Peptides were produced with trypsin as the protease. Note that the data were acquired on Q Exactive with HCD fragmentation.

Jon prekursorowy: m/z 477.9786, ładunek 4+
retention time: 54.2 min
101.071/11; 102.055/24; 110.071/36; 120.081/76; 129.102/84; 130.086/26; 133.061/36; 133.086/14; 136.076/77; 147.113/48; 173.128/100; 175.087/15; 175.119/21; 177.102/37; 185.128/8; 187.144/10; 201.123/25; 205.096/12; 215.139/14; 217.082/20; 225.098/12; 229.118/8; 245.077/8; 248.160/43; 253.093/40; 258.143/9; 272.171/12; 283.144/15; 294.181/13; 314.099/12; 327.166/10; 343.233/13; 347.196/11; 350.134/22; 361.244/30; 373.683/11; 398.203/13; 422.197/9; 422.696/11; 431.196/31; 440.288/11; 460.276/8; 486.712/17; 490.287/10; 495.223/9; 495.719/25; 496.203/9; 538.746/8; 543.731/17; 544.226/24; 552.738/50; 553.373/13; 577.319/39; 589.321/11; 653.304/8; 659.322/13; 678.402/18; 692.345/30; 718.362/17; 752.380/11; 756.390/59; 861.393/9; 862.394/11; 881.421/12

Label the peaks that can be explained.
102.055: Imm-E
110.071: Imm-H
129.102: y1-H2O
130.086: y1-NH3
147.113: y1
225.098: a2
248.160: y2
253.093: b2
343.233: y3-H2O
361.244: y3
373.683: b6 2+
431.196: b7 2+
486.712: b8-H2O 2+
490.287: y4
495.223: int HIDE
495.719: b8 2+
543.731: b9-H2O 2+
544.226: b9-NH3 2+
552.738: b9 2+
577.319: y5
692.345: y6
861.393: b7

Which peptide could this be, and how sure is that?
DHKDHIDENLDSELTK [0.99]

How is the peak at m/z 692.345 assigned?
The ion y6 gives the peak at m/z 692.345; it corresponds to the last 6 residues (DSELTK), charge 1+.

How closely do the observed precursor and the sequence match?
Theoretical m/z = 477.9788, thus error = -0.4 ppm.